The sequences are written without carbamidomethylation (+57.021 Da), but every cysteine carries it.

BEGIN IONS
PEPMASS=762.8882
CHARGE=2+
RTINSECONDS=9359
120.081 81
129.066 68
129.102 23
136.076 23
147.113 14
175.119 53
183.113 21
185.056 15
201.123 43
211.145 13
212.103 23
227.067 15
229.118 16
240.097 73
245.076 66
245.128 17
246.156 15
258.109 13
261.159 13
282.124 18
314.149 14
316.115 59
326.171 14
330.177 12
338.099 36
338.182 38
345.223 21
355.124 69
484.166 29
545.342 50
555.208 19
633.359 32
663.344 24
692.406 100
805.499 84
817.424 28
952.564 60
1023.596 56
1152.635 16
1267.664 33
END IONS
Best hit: EQDEAFIFSLVAR - very high, 99%
PTMs: none; Molecular formula: C69H105N17O22; Monoisotopic mass: 1523.7620 Da; Explained intensity: 70%; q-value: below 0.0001; Precursor neutral mass: 1523.762 Da
Ion assignments:
y6: 692.406
y7: 805.499
imm F: 120.081
b2-18: 240.097
b3-18: 355.124
int(DE): 245.076
y8: 952.564
int(DEA): 316.115
y9: 1023.596
y1: 175.119
y5: 545.342
int(SL): 201.123
y11: 1267.664
b4-18: 484.166
int(SL-18): 183.113
y3: 345.223
b5-18: 555.208
y10: 1152.635
y2: 246.156
int(DE-18): 227.067
b2: 258.109
int(FI): 261.159

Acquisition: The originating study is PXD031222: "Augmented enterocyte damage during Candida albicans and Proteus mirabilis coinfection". The study covers Candida albicans and Proteus mirabilis HI4320. Experimental condition: strain: HI4320; medium: KBM cell culture medium; treatment: none (unconditioned medium); time: 5 h. Protease used: trypsin. The experiment used Q Exactive HF as its mass spectrometer.